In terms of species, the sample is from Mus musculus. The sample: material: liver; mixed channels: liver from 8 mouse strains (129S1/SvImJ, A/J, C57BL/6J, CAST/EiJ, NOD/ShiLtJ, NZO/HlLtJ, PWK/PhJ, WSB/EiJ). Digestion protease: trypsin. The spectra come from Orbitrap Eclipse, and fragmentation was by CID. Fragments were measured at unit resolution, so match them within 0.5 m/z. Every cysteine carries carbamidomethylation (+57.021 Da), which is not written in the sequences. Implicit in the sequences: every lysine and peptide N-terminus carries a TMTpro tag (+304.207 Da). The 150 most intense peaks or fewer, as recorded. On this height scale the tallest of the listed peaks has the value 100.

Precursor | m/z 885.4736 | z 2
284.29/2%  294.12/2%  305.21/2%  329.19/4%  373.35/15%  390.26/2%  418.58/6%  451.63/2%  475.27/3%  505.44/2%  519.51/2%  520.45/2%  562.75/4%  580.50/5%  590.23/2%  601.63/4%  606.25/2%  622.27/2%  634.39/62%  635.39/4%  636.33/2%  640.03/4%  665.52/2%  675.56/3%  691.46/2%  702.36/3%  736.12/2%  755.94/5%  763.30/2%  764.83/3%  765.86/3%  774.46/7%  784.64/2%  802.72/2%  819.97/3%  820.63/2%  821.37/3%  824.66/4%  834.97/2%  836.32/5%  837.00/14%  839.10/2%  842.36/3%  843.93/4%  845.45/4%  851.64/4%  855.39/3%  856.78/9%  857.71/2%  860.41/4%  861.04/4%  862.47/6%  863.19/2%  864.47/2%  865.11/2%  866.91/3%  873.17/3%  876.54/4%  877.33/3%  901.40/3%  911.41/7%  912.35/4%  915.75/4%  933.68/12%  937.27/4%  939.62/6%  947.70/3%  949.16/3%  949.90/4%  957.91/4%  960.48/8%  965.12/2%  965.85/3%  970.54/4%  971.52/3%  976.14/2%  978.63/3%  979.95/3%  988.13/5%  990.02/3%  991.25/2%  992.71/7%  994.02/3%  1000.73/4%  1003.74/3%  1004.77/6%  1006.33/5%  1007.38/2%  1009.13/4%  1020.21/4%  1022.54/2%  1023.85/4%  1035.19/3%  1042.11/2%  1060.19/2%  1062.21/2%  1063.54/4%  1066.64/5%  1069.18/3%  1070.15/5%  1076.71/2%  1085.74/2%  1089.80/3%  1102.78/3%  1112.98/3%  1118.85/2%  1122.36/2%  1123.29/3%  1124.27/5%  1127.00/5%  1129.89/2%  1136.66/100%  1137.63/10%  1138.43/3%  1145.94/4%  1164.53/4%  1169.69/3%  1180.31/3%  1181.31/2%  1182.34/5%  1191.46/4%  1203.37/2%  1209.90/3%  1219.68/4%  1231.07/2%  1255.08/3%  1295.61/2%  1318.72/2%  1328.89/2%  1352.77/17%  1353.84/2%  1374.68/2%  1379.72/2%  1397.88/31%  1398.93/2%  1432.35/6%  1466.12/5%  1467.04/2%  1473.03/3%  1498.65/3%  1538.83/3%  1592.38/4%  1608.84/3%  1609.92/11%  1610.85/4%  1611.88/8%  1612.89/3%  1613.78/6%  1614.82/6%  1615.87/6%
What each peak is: y3 373.35, y9 1136.66, y11 1352.77, b3 634.39, b7 1169.69, b9 1397.88, b3 iso1 635.39, y9 iso1 1137.63, y11 iso1 1353.84, b9 iso1 1398.93
Putative peptide: ITDPQYFLDTPR (good, 95%)
Chemical formula: C75[13C]7H125N17[15N]2O24
Theoretical neutral mass: 1768.9320 Da
Intensity explained: 32%
Species: Mus musculus
Neutral mass: 1768.933 Da